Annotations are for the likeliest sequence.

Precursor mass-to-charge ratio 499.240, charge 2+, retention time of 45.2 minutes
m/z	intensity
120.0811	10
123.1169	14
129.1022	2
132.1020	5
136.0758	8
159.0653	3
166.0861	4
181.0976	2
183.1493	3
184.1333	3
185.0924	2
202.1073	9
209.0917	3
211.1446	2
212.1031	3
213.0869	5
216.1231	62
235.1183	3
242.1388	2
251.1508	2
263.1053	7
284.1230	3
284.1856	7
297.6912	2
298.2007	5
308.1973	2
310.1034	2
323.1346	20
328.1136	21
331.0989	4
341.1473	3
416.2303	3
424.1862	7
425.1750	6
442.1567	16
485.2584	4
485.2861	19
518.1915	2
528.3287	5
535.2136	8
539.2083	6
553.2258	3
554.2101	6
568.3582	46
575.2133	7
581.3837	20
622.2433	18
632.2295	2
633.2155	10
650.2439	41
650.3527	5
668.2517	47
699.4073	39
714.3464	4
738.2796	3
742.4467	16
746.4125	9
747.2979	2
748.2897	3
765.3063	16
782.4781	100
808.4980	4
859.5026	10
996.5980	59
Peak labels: 185.0924 is a2; 213.0869 is b2; 263.1053 is y2; 284.1230 is b3; 650.3527 is y7-CH4SO; 714.3464 is y7
Interpretation: DPAPPLSGPM[Oxidation]
Probability correct: 0.45
Runners-up: ASAMSSSPIF [0.05]
More than one sequence is compatible with the scan.
Neutral mass: 996.465 Da

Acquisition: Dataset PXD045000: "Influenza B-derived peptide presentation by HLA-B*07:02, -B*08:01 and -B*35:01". In terms of species, the sample is from Homo sapiens. Sample conditions: strain: C1R.B*35:01; material: B-lymphoblastoid cells; genotype: transfected with HLA-B*35:01; treatment: uninfected; extract: HLA class I peptides immunopurified with W6/32 antibody; fraction: pool 5. The samples were not digested with a protease. Mass spectrometer: Q Exactive.